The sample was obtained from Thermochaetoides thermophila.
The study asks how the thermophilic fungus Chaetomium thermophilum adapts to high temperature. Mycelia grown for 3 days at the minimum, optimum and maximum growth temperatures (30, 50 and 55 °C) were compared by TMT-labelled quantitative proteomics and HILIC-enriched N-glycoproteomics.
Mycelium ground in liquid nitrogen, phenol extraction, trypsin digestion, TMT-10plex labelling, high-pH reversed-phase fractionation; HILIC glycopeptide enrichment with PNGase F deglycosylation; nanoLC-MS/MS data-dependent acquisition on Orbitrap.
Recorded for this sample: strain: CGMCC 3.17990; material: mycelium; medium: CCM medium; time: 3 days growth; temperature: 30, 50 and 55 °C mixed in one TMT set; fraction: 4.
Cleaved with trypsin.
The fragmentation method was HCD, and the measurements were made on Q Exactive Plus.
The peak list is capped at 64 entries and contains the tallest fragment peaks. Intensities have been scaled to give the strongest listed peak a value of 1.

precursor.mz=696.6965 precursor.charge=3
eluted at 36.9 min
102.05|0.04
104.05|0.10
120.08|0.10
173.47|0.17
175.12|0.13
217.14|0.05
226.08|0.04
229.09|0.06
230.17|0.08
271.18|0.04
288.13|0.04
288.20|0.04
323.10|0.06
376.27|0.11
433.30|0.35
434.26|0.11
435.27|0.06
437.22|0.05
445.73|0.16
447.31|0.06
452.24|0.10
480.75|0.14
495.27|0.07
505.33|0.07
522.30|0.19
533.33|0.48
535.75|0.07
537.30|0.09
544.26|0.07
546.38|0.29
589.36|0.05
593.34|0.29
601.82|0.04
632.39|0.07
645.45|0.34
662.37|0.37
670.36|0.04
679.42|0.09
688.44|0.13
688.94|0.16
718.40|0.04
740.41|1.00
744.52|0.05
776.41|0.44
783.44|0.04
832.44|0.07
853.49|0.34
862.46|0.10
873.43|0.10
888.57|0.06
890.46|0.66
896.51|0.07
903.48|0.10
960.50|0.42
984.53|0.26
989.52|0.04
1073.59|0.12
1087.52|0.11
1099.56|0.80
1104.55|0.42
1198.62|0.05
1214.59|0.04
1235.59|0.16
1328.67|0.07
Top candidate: [TMT6plex]-FGVENNVDMIFASFIR (confidence 0.99)
Matched intensity: 63% | Bonds covered: 14 of 15 | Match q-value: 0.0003 | Residues the ladder does not order: F1-G2
What each peak is: y1 (175.12), y2 (288.20), y3 (435.27), y4 (522.30), y5 (593.34), y6 (740.41), y7 (853.49), y8 (984.53), y9 (1099.56), y10 (1198.62), b2 (434.26), b3 (533.33), b4 (662.37), b5 (776.41), b6 (890.46), b7 (989.52), b8 (1104.55), b9 (1235.59), y2-17 (271.18), b6-17 (873.43), b8-17 (1087.52), a3 (505.33), a6 (862.46), int(NN) (229.09), immonium E (102.05), immonium M (104.05), immonium F (120.08), cleaved tag (230.17)
Likely also present: [TMT6plex]-M[Oxidation]IVENAGLEGSVVIGK[TMT6plex] [z=3] - y1 (376.27), y2 (433.30), y3 (546.38), b3 (589.36), y4 (645.45), b4 (718.40), y5 (744.52), b5 (832.44), y7 (888.57), b6 (903.48), b7 (960.50), b8 (1073.59)